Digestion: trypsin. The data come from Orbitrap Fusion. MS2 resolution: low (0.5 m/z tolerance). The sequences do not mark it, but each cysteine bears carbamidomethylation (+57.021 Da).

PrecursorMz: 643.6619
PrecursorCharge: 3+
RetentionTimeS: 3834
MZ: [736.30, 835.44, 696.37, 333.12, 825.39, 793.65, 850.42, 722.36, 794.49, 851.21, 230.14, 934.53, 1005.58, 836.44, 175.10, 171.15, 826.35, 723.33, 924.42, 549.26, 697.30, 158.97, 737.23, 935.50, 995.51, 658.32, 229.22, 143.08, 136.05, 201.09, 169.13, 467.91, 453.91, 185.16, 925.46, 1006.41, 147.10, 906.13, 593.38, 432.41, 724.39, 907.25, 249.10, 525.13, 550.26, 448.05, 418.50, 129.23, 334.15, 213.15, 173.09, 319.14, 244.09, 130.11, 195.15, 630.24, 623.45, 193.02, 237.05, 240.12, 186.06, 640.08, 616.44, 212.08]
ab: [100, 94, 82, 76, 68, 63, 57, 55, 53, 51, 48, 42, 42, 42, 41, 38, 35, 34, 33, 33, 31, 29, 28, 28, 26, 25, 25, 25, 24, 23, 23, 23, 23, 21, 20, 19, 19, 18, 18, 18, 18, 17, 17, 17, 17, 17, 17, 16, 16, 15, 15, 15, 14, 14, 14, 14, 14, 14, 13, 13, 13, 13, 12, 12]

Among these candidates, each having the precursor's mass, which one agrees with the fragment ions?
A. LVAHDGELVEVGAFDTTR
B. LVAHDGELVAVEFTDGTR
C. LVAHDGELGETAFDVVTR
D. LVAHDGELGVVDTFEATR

Which one? B, LVAHDGELVAVEFTDGTR. Matched b and y ions: 10 for A, 16 for B, 8 for C and 9 for D.

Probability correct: 99%
Ion assignments: y1 (175.10); y3 (333.12); y5 (549.26); y6 (696.37); y7 (825.39); y8 (924.42); y9 (995.51); b2 (213.15); b6 (593.38); b7 (722.36); b8 (835.44); b8(2+) (418.50); b9 (934.53); b9(2+) (467.91); b10 (1005.58); b2-18 (195.15); a2 (185.16); y6 iso1 (697.30); b7 iso1 (723.33); y7 iso1 (826.35); b8 iso1 (836.44); y8 iso1 (925.46); b9 iso1 (935.50); b10 iso1 (1006.41)